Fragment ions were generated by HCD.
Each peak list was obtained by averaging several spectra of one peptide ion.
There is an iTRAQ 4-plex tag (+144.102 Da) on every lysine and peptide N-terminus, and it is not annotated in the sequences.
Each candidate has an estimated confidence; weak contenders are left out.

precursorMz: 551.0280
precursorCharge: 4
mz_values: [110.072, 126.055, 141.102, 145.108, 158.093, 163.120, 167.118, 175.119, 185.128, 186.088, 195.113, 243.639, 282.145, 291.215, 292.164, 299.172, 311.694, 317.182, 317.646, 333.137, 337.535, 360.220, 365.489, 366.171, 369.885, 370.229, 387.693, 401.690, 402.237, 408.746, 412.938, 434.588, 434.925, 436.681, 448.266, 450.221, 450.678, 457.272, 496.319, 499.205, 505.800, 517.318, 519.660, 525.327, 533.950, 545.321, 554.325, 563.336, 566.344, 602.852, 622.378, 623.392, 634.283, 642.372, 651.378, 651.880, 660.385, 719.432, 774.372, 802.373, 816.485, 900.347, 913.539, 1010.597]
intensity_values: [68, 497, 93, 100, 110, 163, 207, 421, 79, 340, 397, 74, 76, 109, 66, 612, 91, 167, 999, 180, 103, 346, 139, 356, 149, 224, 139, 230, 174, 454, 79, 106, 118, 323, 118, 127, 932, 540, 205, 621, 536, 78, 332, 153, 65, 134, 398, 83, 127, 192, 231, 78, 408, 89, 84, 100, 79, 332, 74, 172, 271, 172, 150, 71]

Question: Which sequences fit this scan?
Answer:
* RS[Phospho]PS[Phospho]PAPPPPPPPPPPRR - 0.98

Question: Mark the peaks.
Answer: 145.108: intact tag | 158.093: y1-NH3 | 167.118: int. PP-CO | 175.119: y1 | 195.113: int. PP | 292.164: int. PPP | 311.694: y5(2+) | 317.646: b4-H3PO4(2+) | 337.535: y9(3+) | 360.220: y6(2+) | 366.171: b5-H3PO4(2+) | 369.885: y10(3+) | 370.229: b2-H3PO4 | 401.690: b6-H3PO4(2+) | 402.237: y11(3+) | 408.746: y7(2+) | 434.588: y12(3+) | 434.925: y12(3+) iso1 | 448.266: int. PPPR | 450.221: b7-H3PO4(2+) | 450.678: b6(2+) | 457.272: y8(2+) | 499.205: b7(2+) | 505.800: y9(2+) | 525.327: y4 | 545.321: int. PPPPR | 554.325: y10(2+) | 602.852: y11(2+) | 622.378: y5 | 623.392: y5 iso1 | 642.372: int. PPPPPR | 651.378: y12(2+) | 651.880: y12(2+) iso1 | 719.432: y6 | 802.373: b6-H3PO4 | 816.485: y7 | 900.347: b6 | 913.539: y8 | 1010.597: y9